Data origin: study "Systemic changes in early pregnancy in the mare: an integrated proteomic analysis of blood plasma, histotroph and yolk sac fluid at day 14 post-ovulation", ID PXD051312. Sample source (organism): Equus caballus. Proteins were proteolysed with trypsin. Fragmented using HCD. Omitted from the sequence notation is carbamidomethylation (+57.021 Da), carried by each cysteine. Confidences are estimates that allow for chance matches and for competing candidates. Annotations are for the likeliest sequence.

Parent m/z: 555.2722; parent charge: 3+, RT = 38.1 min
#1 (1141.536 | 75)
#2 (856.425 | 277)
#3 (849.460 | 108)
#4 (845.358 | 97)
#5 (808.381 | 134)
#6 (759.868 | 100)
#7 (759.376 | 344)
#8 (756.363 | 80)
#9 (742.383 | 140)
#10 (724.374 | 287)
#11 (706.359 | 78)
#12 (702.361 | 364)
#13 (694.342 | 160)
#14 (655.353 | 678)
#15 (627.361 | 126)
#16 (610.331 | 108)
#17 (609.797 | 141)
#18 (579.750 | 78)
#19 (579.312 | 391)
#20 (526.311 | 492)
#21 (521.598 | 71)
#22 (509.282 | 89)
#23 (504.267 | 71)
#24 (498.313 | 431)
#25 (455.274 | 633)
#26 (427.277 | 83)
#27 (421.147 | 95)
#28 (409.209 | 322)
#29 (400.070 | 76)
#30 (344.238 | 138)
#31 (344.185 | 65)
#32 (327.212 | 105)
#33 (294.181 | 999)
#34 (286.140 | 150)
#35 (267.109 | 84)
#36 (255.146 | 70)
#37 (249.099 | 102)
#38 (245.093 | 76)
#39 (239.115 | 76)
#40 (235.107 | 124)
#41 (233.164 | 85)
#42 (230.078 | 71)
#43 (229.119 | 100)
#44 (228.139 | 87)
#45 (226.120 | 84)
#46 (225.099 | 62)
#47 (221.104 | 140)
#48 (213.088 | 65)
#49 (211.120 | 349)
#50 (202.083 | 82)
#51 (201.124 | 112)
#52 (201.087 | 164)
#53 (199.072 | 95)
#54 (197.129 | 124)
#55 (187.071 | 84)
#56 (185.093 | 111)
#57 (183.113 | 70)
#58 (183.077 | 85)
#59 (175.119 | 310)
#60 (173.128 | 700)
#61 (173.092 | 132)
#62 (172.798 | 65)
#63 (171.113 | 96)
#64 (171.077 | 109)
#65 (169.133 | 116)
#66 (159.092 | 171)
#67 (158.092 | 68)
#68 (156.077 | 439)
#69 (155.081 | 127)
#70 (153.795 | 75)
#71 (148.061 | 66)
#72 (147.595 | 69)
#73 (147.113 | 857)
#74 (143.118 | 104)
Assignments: 147.11 y1 +K, 294.18 y2 +F, 147.60 y2^2, 409.21 y3 +D, 579.31 y5 +GL, 694.34 y6 +D, 808.38 y7 +N, 327.21 b3 +ARV, 455.27 b4 +Q, 228.14 b4^2, 526.31 b5 +A, 655.35 b6 +E, 742.38 b7 +S, 856.43 b8 +N, 211.12 b2-NH3, 509.28 b5-NH3, 255.15 b5-NH3^2, 724.37 b7-H2O, 427.28 a4, 498.31 a5, 627.36 a6, 143.12 GL-CO internal, 171.11 GL internal, 173.09 AE-CO internal, 183.08 AE-H2O internal, 201.09 AE internal, 201.12 LD-CO internal, 202.08 SN internal, 229.12 LD internal, 230.08 ND internal, 286.14 DGL internal
Suggested sequence: ARVQAESNNDGLDFK - confident, 99%
PTMs: none
Chemical formula: C69H110N22O26
Share of listed intensity explained: 58%
Backbone bonds with an ion: 11 of 14
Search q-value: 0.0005
Protein: exo-alpha-sialidase (NEU2, A0A3Q2HWQ9)
Species: Equus caballus
Measured neutral mass: 1662.795 Da
Residues the ladder does not order: A1-V3, G11-L12